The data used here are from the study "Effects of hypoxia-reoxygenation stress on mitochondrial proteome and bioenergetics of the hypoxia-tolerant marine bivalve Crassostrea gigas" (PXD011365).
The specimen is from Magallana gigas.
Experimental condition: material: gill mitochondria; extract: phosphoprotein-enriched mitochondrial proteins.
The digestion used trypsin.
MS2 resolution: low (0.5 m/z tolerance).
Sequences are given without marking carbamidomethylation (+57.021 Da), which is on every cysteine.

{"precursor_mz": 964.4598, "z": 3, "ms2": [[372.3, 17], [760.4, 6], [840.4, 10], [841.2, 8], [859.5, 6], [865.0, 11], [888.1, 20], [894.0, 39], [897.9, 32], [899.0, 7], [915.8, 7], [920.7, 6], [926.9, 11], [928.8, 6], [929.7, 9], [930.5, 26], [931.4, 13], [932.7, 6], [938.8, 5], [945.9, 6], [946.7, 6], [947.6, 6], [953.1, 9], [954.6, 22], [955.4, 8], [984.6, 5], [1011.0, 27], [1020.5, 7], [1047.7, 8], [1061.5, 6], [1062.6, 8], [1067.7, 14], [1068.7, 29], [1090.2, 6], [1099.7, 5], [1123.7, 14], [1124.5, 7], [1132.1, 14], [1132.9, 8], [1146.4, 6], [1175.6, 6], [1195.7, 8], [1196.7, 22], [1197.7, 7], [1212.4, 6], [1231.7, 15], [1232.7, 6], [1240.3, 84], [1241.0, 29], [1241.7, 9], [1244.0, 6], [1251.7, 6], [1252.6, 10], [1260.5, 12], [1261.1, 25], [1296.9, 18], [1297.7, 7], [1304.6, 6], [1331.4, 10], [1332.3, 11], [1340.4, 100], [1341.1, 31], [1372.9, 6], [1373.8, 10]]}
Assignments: 372.3: y3+, 930.5: y9+, 1061.5: y10+, 1304.6: y12+, 760.4: y14++, 840.4: y15++, 897.9: y16++, 954.6: y17++, 1011.0: y18++, 1132.1: y20++, 1196.7: y21++, 1240.3: y22++, 1296.9: y23++, 865.0: y23+++, 1340.4: y24++, 894.0: y24+++, 926.9: y25+++, 984.6: b9+, 1090.2: b19++, 1260.5: b23++, 1251.7: b23-H2O++, 931.4: y9+ M+1
Top hit: LVSLSEQNLLDCSKENMGCNGGLPQK 99%
Chemical formula: C118H199N35O43S3 | Precursor error: -1.6 ppm | Explained intensity: 54% | Bonds covered: 16 of 25 | Neutral mass: 2890.358 Da